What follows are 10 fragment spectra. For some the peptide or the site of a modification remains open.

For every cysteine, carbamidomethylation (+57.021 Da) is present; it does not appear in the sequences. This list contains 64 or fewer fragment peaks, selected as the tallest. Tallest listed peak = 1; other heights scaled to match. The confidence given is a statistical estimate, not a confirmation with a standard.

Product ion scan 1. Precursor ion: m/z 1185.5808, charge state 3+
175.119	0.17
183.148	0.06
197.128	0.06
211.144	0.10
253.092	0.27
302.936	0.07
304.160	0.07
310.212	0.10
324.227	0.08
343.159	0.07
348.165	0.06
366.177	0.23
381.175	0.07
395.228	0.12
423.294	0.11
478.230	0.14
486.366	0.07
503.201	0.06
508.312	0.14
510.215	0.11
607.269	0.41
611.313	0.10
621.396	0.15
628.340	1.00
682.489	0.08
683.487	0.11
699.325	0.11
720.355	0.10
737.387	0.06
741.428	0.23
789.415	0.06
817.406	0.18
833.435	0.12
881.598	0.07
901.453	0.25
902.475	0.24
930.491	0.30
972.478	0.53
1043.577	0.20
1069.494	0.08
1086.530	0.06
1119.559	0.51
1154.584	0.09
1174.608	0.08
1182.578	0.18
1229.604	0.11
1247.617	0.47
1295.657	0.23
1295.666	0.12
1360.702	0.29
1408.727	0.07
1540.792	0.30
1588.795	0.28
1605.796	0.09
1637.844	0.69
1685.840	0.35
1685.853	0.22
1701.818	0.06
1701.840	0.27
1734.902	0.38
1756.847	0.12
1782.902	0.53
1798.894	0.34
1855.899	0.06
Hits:
1. DHLPPPGEEPLILM(ox)CGPPPMIQFACLPNLER (prob. 0.50)
2. DHLPPPGEEPLILMCGPPPM(ox)IQFACLPNLER (prob. 0.45)
Positional isomers that this scan does not fully resolve.
Assigned peaks for the leading candidate:
- y(1), 175.119
- internal LP-CO, 183.148
- internal LP, 211.144
- b(2), 253.092
- y(2), 304.160
- internal PLI, 324.227
- b(3)-H2O, 348.165
- b(3), 366.177
- internal PPGE, 381.175
- internal PPPGE, 478.230
- internal PPGEE, 510.215
- internal PPPGEE, 607.269
- y(5)-NH3, 611.313
- y(5), 628.340
- y(6), 741.428
- y(7), 901.453
- b(10), 1069.494
- y(9), 1119.559
- a(11), 1154.584
- b(11), 1182.578
- y(10)-H2O, 1229.604
- y(10), 1247.617
- b(12), 1295.666
- y(11), 1360.702
- y(13), 1588.795
- y(14), 1685.853
- y(15), 1782.902

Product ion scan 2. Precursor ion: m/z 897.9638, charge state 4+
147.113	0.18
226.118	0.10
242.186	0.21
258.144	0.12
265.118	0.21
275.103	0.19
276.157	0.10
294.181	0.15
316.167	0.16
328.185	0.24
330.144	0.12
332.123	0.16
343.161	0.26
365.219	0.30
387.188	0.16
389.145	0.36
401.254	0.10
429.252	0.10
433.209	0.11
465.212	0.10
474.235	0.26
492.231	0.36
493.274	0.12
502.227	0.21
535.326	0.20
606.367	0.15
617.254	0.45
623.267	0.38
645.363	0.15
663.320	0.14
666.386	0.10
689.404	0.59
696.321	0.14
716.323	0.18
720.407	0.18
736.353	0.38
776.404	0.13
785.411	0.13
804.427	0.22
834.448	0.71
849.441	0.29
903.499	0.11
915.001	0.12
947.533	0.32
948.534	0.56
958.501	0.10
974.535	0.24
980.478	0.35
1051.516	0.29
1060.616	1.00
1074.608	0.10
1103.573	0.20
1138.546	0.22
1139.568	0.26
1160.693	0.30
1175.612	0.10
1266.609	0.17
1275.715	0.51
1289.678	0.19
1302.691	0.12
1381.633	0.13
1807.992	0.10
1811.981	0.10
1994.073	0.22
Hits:
1. LKPAFIKPYGTVTAANSSFLTDGASAMLIMSEEK (prob. 0.90)
Assigned peaks:
- y(1), 147.113
- b(2), 242.186
- y(2)-H2O, 258.144
- y(2), 276.157
- internal PAF, 316.167
- y(3)-H2O, 387.188
- internal PAFI, 429.252
- y(4), 492.231
- y(5), 623.267
- y(6), 736.353
- y(7), 849.441
- b(18)-H2O^2, 915.001
- y(8), 980.478
- y(9), 1051.516
- y(10), 1138.546
- y(12), 1266.609
- y(13), 1381.633
- b(19), 1994.073

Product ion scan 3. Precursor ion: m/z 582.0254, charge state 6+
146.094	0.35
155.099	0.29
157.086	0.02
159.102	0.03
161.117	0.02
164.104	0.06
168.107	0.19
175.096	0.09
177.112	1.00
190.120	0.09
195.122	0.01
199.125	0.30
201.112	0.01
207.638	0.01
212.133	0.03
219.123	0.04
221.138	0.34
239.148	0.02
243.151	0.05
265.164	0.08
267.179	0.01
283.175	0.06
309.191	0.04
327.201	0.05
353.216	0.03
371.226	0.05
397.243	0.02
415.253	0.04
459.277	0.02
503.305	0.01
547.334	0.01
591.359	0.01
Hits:
1. LVEVQVVLILAYCSIILLGVVGNSLVIHVIIK (prob. 0.60)
Assigned peaks: none

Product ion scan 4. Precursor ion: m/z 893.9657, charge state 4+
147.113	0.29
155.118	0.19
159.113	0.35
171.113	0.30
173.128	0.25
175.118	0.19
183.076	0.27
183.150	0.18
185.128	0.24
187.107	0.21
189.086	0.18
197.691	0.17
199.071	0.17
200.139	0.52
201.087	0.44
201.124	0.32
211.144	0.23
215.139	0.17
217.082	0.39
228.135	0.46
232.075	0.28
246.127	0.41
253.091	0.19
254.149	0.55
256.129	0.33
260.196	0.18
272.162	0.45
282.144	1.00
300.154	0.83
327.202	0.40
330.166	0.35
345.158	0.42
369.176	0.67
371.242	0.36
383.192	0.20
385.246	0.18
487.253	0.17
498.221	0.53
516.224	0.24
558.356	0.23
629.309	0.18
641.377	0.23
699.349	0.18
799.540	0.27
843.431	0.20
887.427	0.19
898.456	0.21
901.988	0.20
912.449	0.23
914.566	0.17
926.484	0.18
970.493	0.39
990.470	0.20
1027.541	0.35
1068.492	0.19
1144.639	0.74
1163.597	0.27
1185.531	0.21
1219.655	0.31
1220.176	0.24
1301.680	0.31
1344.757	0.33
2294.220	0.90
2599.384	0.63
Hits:
1. (ac)-ASVSELACIYSALILHDDEVTVTEDKINALIK (prob. 0.90)
Assigned peaks:
- y(1), 147.113
- b(2)-H2O, 183.076
- b(2), 201.087
- y(2), 260.196
- a(3), 272.162
- b(3)-H2O, 282.144
- b(3), 300.154
- internal SEL, 330.166
- internal LAC, 345.158
- b(4)-H2O, 369.176
- b(5)-H2O, 498.221
- b(5), 516.224
- y(5), 558.356
- b(6), 629.309
- y(7), 799.540
- y(16)^2, 901.988
- y(8), 914.566
- y(17)^2, 970.493
- y(10), 1144.639
- y(12), 1344.757

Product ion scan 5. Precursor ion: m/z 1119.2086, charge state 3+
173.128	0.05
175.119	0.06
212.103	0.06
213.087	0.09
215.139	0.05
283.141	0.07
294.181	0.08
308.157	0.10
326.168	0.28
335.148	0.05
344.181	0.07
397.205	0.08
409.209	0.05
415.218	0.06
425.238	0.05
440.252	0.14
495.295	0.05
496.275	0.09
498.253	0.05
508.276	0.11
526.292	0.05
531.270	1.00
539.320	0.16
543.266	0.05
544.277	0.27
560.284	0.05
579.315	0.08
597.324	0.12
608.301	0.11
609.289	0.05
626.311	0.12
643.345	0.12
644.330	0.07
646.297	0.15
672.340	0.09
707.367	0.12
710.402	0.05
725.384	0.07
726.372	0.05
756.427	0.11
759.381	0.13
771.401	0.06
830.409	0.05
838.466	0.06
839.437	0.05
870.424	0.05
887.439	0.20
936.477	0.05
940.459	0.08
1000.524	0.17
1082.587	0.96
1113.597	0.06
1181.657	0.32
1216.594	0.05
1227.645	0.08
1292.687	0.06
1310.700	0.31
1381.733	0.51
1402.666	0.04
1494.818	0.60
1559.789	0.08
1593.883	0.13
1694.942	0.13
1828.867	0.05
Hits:
1. ELGFSSNLLCSSCDLLGQFNLLQLDPVCR (prob. 0.90)
Assigned peaks:
- y(1), 175.119
- a(2), 215.139
- internal LDP, 326.168
- y(2), 335.148
- internal LDPV, 425.238
- y(4), 531.270
- y(5), 646.297
- y(6), 759.381
- y(13)-H2O^2, 771.401
- b(8)-H2O, 830.409
- y(7), 887.439
- y(8), 1000.524
- y(9), 1113.597
- y(10), 1227.645
- y(24)-H2O^2, 1402.666
- y(13), 1559.789

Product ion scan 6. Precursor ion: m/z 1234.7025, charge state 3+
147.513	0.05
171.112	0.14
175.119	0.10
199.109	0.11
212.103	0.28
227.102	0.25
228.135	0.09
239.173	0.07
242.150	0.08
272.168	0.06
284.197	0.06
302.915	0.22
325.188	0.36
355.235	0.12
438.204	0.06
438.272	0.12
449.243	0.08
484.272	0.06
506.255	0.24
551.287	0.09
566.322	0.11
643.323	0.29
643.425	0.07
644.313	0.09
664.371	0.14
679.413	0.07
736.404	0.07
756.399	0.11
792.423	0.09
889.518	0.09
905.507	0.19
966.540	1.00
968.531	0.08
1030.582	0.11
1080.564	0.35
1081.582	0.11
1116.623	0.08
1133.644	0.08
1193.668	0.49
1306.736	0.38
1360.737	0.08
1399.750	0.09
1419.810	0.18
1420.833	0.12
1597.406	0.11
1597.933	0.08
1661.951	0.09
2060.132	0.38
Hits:
1. GLLPEPNILQLLNNLGPSASLQLLLNPLLHGGTSGK (prob. 0.90)
Assigned peaks:
- b(2), 171.112
- internal PE-CO, 199.109
- internal PN, 212.103
- internal PE, 227.102
- internal NI, 228.135
- internal LQ, 242.150
- b(3), 284.197
- internal PNI, 325.188
- internal ILQ, 355.235
- internal PNIL, 438.272
- y(5), 449.243
- y(6), 506.255
- y(7), 643.323
- internal PNILQL, 679.413
- y(8), 756.399
- y(10), 966.540
- y(21)^2, 1030.582
- y(11), 1080.564
- y(12), 1193.668
- y(13), 1306.736
- y(14), 1419.810
- y(21), 2060.132

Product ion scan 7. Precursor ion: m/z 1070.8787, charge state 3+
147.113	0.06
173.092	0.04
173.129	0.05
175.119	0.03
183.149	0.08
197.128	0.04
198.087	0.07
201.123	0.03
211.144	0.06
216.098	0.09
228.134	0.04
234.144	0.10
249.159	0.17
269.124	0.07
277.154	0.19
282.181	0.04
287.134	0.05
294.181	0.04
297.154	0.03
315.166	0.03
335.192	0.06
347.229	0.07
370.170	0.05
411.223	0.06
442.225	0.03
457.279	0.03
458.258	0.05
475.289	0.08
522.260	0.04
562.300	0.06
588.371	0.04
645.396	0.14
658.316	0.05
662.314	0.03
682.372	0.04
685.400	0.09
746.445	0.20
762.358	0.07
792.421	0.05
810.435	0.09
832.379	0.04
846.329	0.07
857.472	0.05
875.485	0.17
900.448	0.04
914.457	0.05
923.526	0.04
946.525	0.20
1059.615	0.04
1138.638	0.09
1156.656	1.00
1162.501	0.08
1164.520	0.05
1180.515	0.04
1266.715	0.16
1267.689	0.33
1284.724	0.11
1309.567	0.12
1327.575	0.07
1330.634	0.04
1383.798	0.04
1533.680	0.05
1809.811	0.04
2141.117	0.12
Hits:
1. YLLGNNSSEDSFLTANTVQPLAETGLQLSK (prob. 0.99)
Assigned peaks:
- y(1), 147.113
- internal TA, 173.092
- internal TV-CO, 173.129
- internal PL-CO, 183.149
- internal NT-H2O, 198.087
- internal TV, 201.123
- internal PL, 211.144
- internal NT, 216.098
- internal VQ, 228.134
- y(2), 234.144
- a(2), 249.159
- internal TAN-H2O, 269.124
- b(2), 277.154
- internal PLA, 282.181
- internal TAN, 287.134
- internal NTV-H2O, 297.154
- internal NTV, 315.166
- y(3), 347.229
- internal PLAE, 411.223
- y(4)-H2O, 457.279
- y(4)-NH3, 458.258
- y(4), 475.289
- y(5), 588.371
- y(6), 645.396
- b(6)-NH3, 658.316
- y(7), 746.445
- b(8)-NH3, 832.379
- y(8)-H2O, 857.472
- y(8), 875.485
- y(9), 946.525
- y(10), 1059.615
- y(11)-H2O, 1138.638
- y(11), 1156.656
- b(11)-H2O, 1162.501
- b(11), 1180.515
- y(12)-H2O, 1266.715
- y(12)-NH3, 1267.689
- y(12), 1284.724
- b(12)-H2O, 1309.567
- b(12), 1327.575
- y(13), 1383.798
- b(17)-H2O, 1809.811

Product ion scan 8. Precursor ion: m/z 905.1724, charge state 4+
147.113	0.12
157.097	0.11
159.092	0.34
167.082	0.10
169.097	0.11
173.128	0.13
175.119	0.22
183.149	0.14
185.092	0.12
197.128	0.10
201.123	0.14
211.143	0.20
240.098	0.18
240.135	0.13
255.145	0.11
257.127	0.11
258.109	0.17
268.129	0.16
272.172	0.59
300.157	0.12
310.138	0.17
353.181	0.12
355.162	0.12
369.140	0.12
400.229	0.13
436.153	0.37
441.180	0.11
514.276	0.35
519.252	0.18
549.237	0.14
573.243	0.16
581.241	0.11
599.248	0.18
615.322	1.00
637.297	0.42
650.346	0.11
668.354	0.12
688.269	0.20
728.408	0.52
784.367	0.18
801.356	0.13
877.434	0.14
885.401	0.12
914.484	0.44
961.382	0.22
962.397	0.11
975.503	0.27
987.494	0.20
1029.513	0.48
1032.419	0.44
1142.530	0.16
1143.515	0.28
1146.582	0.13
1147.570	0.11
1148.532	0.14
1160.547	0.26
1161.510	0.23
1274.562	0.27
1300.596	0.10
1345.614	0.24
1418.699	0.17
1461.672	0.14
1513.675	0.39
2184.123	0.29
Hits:
1. GTPPDMPVFTEQMVQQEQLDSVMDWLTNQPR (prob. 0.90)
Assigned peaks:
- imm. W, 159.092
- y(1), 175.119
- internal PV, 197.128
- internal EQ-H2O, 240.098
- y(2)-NH3, 255.145
- internal QQ, 257.127
- internal EQ, 258.109
- y(2), 272.172
- internal PPD, 310.138
- b(4), 353.181
- y(3), 400.229
- internal PPDM, 441.180
- y(4), 514.276
- b(6)-H2O, 581.241
- b(6), 599.248
- y(5), 615.322
- y(6), 728.408
- y(7), 914.484
- y(8), 1029.513
- y(9)-H2O, 1142.530
- y(9)-NH3, 1143.515
- y(9), 1160.547
- b(12), 1300.596
- y(12), 1461.672
- b(14)-NH3, 1513.675

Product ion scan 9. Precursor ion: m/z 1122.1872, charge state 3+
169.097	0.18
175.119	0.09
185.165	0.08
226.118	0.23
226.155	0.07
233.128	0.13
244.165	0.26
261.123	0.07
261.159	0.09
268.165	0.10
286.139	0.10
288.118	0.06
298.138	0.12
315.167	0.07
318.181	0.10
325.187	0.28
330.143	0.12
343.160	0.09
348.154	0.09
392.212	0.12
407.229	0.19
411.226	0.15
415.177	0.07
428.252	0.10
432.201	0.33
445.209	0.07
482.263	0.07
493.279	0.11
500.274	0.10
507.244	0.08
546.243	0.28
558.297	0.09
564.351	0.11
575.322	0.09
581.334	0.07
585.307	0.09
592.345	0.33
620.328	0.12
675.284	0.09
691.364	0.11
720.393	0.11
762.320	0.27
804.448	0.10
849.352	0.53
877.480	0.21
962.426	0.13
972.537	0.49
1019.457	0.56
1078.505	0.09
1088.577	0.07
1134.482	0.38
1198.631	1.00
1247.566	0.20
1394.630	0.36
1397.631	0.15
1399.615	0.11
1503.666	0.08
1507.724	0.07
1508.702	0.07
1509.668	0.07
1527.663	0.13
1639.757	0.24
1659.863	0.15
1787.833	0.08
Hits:
1. LVSEAVGKDEDSASDGPAEIFLDGLSSENPCR (prob. 0.90)
Assigned peaks:
- y(1), 175.119
- a(2), 185.165
- internal GPA, 226.118
- internal LDG, 286.139
- internal SEA, 288.118
- internal PAE, 298.138
- b(4)-H2O, 411.226
- y(3)-NH3, 415.177
- y(3), 432.201
- b(5)-H2O, 482.263
- b(5), 500.274
- y(4), 546.243
- b(6)-H2O, 581.334
- y(5), 675.284
- y(6), 762.320
- y(7), 849.352
- y(8), 962.426
- y(9), 1019.457
- y(10), 1134.482
- y(11), 1247.566
- y(12), 1394.630
- b(15), 1503.666
- y(13), 1507.724
- b(17)-H2O, 1639.757
- y(16)-NH3, 1787.833

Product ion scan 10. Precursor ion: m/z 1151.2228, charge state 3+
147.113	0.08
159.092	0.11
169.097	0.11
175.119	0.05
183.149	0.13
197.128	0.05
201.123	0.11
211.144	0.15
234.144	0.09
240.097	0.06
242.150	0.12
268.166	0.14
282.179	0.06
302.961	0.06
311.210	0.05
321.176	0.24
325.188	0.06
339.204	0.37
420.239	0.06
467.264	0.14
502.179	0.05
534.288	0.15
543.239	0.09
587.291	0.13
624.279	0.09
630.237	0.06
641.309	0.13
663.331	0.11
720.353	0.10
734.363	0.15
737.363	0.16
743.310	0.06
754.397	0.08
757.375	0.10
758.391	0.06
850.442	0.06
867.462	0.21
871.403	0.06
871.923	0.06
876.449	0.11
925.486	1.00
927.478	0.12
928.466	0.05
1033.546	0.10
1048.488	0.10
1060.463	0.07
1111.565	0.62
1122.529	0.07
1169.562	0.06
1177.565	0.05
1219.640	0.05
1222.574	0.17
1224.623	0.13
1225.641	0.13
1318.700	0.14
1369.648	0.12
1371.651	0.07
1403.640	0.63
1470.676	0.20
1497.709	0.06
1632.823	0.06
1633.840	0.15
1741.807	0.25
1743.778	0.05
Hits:
1. MGPNLQLIEGDAEQLAGMITFTCNLAENVSSK (prob. 0.90)
Assigned peaks:
- y(1), 147.113
- y(2), 234.144
- internal LAG, 242.150
- y(3), 321.176
- internal PNL, 325.188
- y(4), 420.239
- y(5), 534.288
- b(6)-NH3, 624.279
- b(6), 641.309
- y(6), 663.331
- y(7), 734.363
- b(7)-NH3, 737.363
- b(7), 754.397
- b(8)-NH3, 850.442
- b(8), 867.462
- y(11), 1222.574
- y(12), 1369.648
- y(13), 1470.676

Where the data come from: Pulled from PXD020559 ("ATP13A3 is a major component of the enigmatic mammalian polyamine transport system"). The sample is from Cricetulus griseus. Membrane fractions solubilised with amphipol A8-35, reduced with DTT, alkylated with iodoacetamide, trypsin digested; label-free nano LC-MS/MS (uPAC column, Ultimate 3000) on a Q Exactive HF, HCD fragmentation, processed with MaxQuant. The digest was prepared with trypsin. The spectra were recorded on Q Exactive HF. Multiply charged fragments may be listed at their singly charged m/z, since the data were charge-deconvoluted.